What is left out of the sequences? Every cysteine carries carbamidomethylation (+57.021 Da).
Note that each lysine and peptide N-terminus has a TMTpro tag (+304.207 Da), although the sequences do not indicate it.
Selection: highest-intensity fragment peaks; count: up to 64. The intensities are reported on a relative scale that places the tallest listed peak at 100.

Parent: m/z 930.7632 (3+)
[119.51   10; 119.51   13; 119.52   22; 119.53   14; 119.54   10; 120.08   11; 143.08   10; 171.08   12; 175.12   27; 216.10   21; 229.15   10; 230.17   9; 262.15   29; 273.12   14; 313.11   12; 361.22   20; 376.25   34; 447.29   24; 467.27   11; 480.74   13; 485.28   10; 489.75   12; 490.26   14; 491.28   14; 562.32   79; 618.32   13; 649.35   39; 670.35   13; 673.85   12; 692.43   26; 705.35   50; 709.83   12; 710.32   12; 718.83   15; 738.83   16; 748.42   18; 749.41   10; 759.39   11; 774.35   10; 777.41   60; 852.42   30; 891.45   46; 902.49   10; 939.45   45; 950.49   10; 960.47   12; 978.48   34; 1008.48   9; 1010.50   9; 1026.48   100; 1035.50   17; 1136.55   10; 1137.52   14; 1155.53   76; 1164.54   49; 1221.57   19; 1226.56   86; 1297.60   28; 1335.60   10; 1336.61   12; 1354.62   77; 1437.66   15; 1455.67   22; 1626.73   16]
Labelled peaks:
175.12 y1 +R
262.15 y2 +S
361.22 y3 +V
490.26 y4 +E
618.32 y5 +Q
705.35 y6 +S
852.42 y7 +F
939.45 y8 +S
1026.48 y9 +S
1155.53 y10 +E
1226.56 y11 +A
1297.60 y12 +A
1354.62 y13 +G
1455.67 y14 +T
1626.73 y16 +GN
376.25 b1 +A
447.29 b2 +A
562.32 b3 +D
649.35 b4 +S
777.41 b5 +Q
891.45 b6 +N
978.48 b7 +S
1035.50 b8 +G
1164.54 b9 +E
1221.57 b10 +G
1335.60 b11 +N
1008.48 y9-H2O
1137.52 y10-H2O
1336.61 y13-H2O
1437.66 y14-H2O
759.39 b5-H2O
960.47 b7-H2O
749.41 a5
950.49 a7
1136.55 a9
143.08 internal AA
216.10 internal SQ
273.12 internal GNT
120.08 immonium F
Sequence: AADSQNSGEGNTGAAESSFSQEVSR
Est. probability: 0.99
Molecular formula: C105[13C]7H177N33[15N]2O48; Mass error: +0.6 ppm; Explained intensity: 79%; Backbone bonds with an ion: 24 of 24; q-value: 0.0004; Measured neutral mass: 2789.268 Da; Order not shown by the fragments: none

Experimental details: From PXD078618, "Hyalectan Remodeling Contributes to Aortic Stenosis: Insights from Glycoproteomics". The sample was taken from Homo sapiens. Glycoproteomic profiling of human aortic valve leaflets to study extracellular matrix and proteoglycan (hyalectan) remodeling in calcific aortic valve disease. Control valves from transplant donors were compared with noncalcified and calcified regions of diseased valves, multiplexed by TMTpro labelling with a pooled reference channel. Guanidine HCl extracts of valve leaflets; reduction, alkylation, trypsin/LysC digestion, C18 cleanup, TMTpro 16plex labelling, HILIC-Z glycopeptide enrichment into 16 fractions; nanoLC C18 on Orbitrap Ascend with HCD-alt-EThcD. Experimental condition: material: aortic valve leaflet; extract: guanidine HCl extract, glycopeptide enriched (HILIC-Z); multiplexed groups: control valve, noncalcified and calcified regions of diseased valve, pooled reference. The peptides come from proteins digested with trypsin. Instrument: Orbitrap Ascend (fragmentation by HCD).